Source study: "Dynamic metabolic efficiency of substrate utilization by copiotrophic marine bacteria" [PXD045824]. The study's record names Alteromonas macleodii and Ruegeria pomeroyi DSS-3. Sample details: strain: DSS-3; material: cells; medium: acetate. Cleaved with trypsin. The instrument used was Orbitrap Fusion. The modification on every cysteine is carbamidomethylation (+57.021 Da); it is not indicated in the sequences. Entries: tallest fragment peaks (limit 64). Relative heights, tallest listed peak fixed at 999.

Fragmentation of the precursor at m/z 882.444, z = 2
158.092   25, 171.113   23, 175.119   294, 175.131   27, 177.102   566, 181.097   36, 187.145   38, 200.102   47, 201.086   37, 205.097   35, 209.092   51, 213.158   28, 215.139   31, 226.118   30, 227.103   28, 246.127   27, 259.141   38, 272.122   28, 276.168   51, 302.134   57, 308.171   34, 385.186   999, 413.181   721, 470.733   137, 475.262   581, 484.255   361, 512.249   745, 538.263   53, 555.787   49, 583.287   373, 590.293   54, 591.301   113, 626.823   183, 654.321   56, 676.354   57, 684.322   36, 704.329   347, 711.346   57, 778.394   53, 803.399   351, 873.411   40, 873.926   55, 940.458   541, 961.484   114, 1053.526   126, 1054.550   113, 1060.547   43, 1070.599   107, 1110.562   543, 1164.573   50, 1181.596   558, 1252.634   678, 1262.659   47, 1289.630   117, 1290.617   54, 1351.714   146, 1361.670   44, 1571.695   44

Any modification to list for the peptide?
Yes, record cyclisation to pyroglutamate on the N-terminus.

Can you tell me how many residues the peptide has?
The peptide is 17 residues long.

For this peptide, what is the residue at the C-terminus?
Arginine, R.

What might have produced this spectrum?
[-17.0265]-QPGFVAAGLHVNDAQTR - firm

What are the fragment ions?
mz,ion
175.119,y1
276.168,y2
475.262,y4
590.293,y5
704.329,y6
803.399,y7
940.458,y8
470.733,y8^2
1053.526,y9
1110.562,y10
555.787,y10^2
1181.596,y11
591.301,y11^2
1252.634,y12
626.823,y12^2
1351.714,y13
676.354,y13^2
778.394,y15^2
209.092,b2
413.181,b4
512.249,b5
583.287,b6
654.321,b7
711.346,b8
961.484,b10
1060.547,b11
1289.630,b13
158.092,y1-NH3
259.141,y2-NH3
1164.573,y11-NH3
181.097,a2
385.186,a4
484.255,a5
873.926,precursor-NH3^2
171.113,int. VA
177.102,int. GF-CO
200.102,int. AQ
205.097,int. GF
308.171,int. GLH

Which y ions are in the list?
y1, y2, y4, y5, y6, y7, y8, y9, y10, y11, y12, y13 and y15.

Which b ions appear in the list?
b2, b4, b5, b6, b7, b8, b10, b11 and b13.

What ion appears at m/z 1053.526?
The m/z 1053.526 peak is y9, meaning the last 9 residues (LHVNDAQTR), charge 1+.